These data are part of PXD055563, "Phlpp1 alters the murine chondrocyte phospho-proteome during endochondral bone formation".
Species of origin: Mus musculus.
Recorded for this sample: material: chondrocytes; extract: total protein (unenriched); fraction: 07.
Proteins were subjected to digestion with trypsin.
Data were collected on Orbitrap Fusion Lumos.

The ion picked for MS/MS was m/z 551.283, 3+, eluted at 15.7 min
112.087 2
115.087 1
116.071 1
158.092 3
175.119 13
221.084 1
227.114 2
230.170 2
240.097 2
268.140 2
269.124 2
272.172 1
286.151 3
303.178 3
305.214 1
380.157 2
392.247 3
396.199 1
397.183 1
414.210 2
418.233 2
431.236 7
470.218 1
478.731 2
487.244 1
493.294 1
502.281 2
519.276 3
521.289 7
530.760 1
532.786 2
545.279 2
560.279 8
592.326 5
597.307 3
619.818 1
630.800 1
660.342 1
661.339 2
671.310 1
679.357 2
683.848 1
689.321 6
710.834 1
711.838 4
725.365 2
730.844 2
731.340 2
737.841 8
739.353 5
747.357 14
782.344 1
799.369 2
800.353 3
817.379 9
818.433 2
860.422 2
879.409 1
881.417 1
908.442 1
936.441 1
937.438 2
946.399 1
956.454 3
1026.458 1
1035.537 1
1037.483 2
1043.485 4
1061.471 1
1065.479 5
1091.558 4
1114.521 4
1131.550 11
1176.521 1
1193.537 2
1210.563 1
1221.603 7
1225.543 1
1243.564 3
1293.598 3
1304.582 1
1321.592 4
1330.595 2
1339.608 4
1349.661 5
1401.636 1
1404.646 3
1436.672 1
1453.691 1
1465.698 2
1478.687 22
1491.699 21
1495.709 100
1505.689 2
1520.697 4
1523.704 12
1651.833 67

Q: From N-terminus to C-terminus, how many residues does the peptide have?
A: Peptide length = 11 residues.

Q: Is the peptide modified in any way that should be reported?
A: Yes (a TMTpro tag on the N-terminus).

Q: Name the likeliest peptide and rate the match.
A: [+304.2071]-SEASRQEEQQR 99%

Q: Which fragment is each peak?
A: 175.12 y(1); 303.18 y(2); 431.24 y(3); 560.28 y(4); 689.32 y(5); 817.38 y(6); 487.24 y(7)^2; 530.76 y(8)^2; 1131.55 y(9); 630.80 y(10)^2; 392.25 b(1); 521.29 b(2); 592.33 b(3); 679.36 b(4); 418.23 b(5)^2; 1221.60 b(8); 1349.66 b(9); 158.09 y(1)-NH3; 286.15 y(2)-NH3; 414.21 y(3)-NH3; 671.31 y(5)-H2O; 799.37 y(6)-H2O; 800.35 y(6)-NH3; 956.45 y(7)-NH3; 478.73 y(7)-NH3^2; 1043.49 y(8)-NH3; 1114.52 y(9)-NH3; 1243.56 y(10)-NH3; 818.43 b(5)-NH3; 730.84 b(10)-NH3^2; 493.29 a(2); 545.28 precursor-H2O^3; 1651.83 precursor; 112.09 imm(R-NH3); 305.21 whole tag; 731.34 b(10)-NH3^2 M+1

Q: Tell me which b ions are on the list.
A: b1, b2, b3, b4, b5, b8 and b9.